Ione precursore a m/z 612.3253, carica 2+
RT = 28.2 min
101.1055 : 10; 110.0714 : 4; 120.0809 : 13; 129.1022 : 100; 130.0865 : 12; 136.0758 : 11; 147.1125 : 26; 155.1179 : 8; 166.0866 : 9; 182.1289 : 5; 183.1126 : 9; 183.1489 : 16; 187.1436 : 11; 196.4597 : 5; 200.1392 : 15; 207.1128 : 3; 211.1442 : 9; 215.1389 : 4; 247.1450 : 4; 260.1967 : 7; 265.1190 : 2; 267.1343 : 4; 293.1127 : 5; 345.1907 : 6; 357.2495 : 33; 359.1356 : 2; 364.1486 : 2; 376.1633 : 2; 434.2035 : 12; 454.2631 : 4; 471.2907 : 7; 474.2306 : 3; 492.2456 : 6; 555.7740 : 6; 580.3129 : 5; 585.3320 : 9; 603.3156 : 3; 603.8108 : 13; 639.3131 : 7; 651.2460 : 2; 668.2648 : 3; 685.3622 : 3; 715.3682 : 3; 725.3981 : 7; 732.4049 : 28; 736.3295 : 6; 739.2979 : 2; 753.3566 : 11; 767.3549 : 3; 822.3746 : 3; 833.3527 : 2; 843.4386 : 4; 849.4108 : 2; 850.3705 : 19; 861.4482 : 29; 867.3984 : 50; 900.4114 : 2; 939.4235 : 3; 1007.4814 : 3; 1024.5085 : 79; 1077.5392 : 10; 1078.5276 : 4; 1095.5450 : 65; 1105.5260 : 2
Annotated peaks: 147.1125 (y1), 260.1967 (y2), 357.2495 (y3), 471.2907 (y4), 585.3320 (y5), 732.4049 (y6), 861.4482 (y7), 1024.5085 (y8), 1095.5450 (y9), 200.1392 (b2), 492.2456 (b4), 639.3131 (b5), 753.3566 (b6), 867.3984 (b7), 434.2035 (b7++), 1077.5392 (b9), 129.1022 (y1-H2O), 130.0865 (y1-NH3), 454.2631 (y4-NH3), 843.4386 (y7-H2O), 1007.4814 (y8-NH3), 1078.5276 (y9-NH3), 182.1289 (b2-H2O), 183.1126 (b2-NH3), 345.1907 (b3-H2O), 474.2306 (b4-H2O), 736.3295 (b6-NH3), 850.3705 (b7-NH3), 101.1055 (a1), 603.3156 (p-H2O++), 603.8108 (p-NH3++), 183.1489 (PL-CO internal), 211.1442 (PL internal), 265.1190 (YE-CO internal), 293.1127 (YE internal), 364.1486 (AYE internal), 376.1633 (FNN internal), 120.0809 (imm F), 136.0758 (imm Y)
Hits:
- KAYEFNNPLK	99%
Modified residues: none
Molecular formula: C57H86N14O16
Theoretical neutral mass: 1222.6346 Da
Precursor mass error: +1.2 ppm
Share of listed intensity explained: 86%
Cleavages seen: 9 of 9
Order not shown by the fragments: none

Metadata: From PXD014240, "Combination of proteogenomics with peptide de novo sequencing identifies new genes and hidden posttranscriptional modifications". Biological source: Sordaria macrospora. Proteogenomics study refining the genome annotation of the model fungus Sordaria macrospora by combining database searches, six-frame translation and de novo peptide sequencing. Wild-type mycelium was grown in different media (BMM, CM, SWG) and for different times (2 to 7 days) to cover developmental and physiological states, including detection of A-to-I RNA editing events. Recorded for this sample: strain: R19027 (wild type); genotype: wild type; genome: PRJNA391581; material: mycelium; time: 7 days; medium: BMM liquid medium; method: trypsin digestion, pH 8. The peptides come from proteins digested with trypsin.